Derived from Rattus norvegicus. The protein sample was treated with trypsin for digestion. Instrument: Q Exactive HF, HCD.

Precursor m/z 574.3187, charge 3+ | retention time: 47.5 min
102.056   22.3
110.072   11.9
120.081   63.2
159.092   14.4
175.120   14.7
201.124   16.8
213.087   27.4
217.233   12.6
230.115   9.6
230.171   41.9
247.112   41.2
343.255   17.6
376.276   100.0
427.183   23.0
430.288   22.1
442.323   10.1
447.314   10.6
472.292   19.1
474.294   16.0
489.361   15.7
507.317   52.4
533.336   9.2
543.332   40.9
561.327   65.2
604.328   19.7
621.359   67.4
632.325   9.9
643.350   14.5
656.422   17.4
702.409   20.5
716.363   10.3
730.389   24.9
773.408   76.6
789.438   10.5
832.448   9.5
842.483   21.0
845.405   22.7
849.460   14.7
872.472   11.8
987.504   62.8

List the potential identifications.
1) [+229.1629]-ISMPDVDLNMK[+229.1629] (secure, 99%)

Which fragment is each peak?
213.087 [internal PD], 230.171 [tag ion], 343.255 [b1], 376.276 [y1], 427.183 [internal PDVD], 430.288 [b2], 507.317 [y2], 533.336 [a3], 561.327 [b3], 604.328 [y3-NH3], 621.359 [y3], 773.408 [b5], 832.448 [y5-NH3], 872.472 [b6], 987.504 [b7]

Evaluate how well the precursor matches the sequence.
Calc. m/z 574.3174, error +2.2 ppm.

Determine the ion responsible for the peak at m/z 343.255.
You are looking at b1 at m/z 343.255, which corresponds to the first residue (I), charge 1+.

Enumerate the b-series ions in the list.
b1, b2, b3, b5, b6 and b7.